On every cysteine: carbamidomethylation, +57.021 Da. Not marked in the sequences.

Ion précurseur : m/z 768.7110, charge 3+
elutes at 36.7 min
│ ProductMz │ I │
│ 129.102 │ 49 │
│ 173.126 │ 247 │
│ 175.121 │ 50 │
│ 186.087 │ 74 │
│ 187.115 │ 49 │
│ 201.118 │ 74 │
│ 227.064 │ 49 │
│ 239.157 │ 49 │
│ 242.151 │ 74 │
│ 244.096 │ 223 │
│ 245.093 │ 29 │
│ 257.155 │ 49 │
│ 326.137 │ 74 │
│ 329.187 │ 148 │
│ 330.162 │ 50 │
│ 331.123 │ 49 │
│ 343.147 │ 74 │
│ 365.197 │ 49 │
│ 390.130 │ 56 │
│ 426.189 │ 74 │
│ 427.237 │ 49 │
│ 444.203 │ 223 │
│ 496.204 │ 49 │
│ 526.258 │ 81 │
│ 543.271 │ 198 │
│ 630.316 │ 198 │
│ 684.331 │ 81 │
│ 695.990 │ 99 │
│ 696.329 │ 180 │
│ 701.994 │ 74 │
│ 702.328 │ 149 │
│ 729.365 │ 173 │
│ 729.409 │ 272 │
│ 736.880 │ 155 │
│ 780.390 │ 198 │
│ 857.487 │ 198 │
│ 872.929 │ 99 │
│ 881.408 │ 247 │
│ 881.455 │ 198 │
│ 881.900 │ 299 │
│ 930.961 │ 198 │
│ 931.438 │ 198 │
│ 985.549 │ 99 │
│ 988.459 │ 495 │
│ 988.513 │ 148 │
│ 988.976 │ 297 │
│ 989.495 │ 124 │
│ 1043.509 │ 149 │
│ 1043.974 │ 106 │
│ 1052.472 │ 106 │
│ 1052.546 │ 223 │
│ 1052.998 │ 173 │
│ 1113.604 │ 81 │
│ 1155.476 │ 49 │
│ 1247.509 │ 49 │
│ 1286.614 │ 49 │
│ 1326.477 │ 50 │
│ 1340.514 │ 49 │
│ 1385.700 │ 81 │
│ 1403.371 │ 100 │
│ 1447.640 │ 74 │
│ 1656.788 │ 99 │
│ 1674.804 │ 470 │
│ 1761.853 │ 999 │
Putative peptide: SLQDVSDSSGSQQQKPSEQLR (very high)
Molecular formula: C92H154N30O39; Monoisotopic mass: 2303.0989 Da; Intensity explained: 55%; Cleavages seen: 12 of 20; Organism: Fasciola hepatica; Measured neutral mass: 2303.111 Da
Interpreted peaks: 173.126 (a(2)), 175.121 (y(1)), 242.151 (internal LQ), 244.096 (internal QD), 329.187 (b(3)), 365.197 (y(6)(2+)), 444.203 (b(4)), 526.258 (b(5)-17), 543.271 (b(5)), 630.316 (b(6)), 736.880 (y(13)(2+)), 780.390 (y(14)(2+)), 857.487 (y(7)), 881.408 (y(16)(2+)), 930.961 (y(17)(2+)), 985.549 (y(8)), 988.459 (y(18)(2+)), 1043.509 (y(19)-18(2+)), 1043.974 (y(19)-17(2+)), 1113.604 (y(9)), 1385.700 (y(12)), 1447.640 (b(14)), 1656.788 (y(15)-18), 1674.804 (y(15)), 1761.853 (y(16))

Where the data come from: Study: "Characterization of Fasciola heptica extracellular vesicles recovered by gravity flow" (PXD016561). Sampled organism(s): Fasciola hepatica. Experimental condition: material: extracellular vesicles from excretory-secretory products; time: adult stage, 5 h culture; extract: gravity flow dialysis isolation. Proteolysis: trypsin.